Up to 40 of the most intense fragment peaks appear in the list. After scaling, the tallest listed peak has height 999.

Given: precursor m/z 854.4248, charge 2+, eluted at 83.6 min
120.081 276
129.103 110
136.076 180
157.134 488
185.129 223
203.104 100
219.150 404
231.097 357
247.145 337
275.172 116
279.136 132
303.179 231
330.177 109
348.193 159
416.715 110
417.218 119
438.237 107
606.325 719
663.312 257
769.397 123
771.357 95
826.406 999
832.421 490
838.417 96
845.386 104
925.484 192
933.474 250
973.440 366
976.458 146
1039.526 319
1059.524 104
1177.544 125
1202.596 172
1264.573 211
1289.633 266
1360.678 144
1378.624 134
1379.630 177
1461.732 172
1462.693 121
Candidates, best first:
* FVTASYNVGYPAYGAK [0.99]
Modifications: none; Monoisotopic mass: 1706.8304 Da; Cleavages seen: 11 of 15; Species: Saccharomyces cerevisiae; Observed mass: 1706.835 Da; Order not shown by the fragments: F1-V2, P11-A12, G14-K16
Identified fragments:
120.081 276 immonium F
129.103 110 y1-H2O
136.076 180 immonium Y
157.134 488 n/a
185.129 223 n/a
203.104 100 n/a
219.150 404 a2
231.097 357 n/a
247.145 337 b2
275.172 116 y3
279.136 132 n/a
303.179 231 n/a
330.177 109 b3-H2O
348.193 159 b3
416.715 110 n/a
417.218 119 int VGYP
438.237 107 y4
606.325 719 y6
663.312 257 n/a
769.397 123 y7
771.357 95 n/a
826.406 999 y8
832.421 490 n/a
838.417 96 n/a
845.386 104 n/a
925.484 192 y9
933.474 250 n/a
973.440 366 n/a
976.458 146 n/a
1039.526 319 y10
1059.524 104 n/a
1177.544 125 n/a
1202.596 172 y11
1264.573 211 n/a
1289.633 266 y12
1360.678 144 y13
1378.624 134 n/a
1379.630 177 n/a
1461.732 172 n/a
1462.693 121 n/a

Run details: Sample species: Saccharomyces cerevisiae. Experimental condition: treatment: anti-FLAG pull-down (bait Xrn1-FLAG); extract: SDS-PAGE in-gel tryptic digest. Digestion enzyme: trypsin. Fragmentation was carried out by HCD, with Q Exactive as the instrument.